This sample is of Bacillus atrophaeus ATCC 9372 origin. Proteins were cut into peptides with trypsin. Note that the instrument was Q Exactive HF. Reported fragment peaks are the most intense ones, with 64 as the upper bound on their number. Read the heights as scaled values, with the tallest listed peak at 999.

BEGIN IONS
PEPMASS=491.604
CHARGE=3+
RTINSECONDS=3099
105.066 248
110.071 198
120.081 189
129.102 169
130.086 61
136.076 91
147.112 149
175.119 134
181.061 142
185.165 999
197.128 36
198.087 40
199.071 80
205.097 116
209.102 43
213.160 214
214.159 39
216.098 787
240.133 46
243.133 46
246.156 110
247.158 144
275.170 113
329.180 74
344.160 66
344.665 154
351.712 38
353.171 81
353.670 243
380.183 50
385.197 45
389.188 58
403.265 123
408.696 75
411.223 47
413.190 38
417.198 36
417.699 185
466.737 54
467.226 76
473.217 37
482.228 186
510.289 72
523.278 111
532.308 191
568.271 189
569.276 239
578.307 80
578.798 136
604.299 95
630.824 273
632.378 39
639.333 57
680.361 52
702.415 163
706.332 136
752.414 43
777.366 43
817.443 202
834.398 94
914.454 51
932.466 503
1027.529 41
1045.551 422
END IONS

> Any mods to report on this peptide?
No reportable modification.

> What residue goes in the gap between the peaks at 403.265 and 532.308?
The difference is 129.043, which corresponds to glutamate (E), residue mass 129.043.

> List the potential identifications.
IVSQIDDAVEKGAK (0.99)

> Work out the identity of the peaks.
a2 = 185.17, internal SQ = 216.10, y9 = 932.47, y10 = 1045.55, y12++ = 630.82, b2 = 213.16, y8 = 817.44, y5 = 532.31, y1-H2O = 129.10, y7 = 702.42, y1 = 147.11, y11-NH3++ = 578.80, y4 = 403.27, y3 = 275.17, y10++ = 523.28, y11-H2O++ = 578.31, internal SQI = 329.18, y1-NH3 = 130.09, b6-NH3 = 639.33, y9++ = 466.74, y13++ = 680.36, y9-H2O = 914.45, b4-NH3 = 411.22, internal SQ-H2O = 198.09, y7++ = 351.71

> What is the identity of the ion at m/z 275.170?
The ion y3 accounts for m/z 275.170: the last 3 residues (GAK), charge 1+.

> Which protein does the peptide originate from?
Aldehyde dehydrogenase (BATR1942_20665, A0ABN3ZJD4), residues 317 to 330.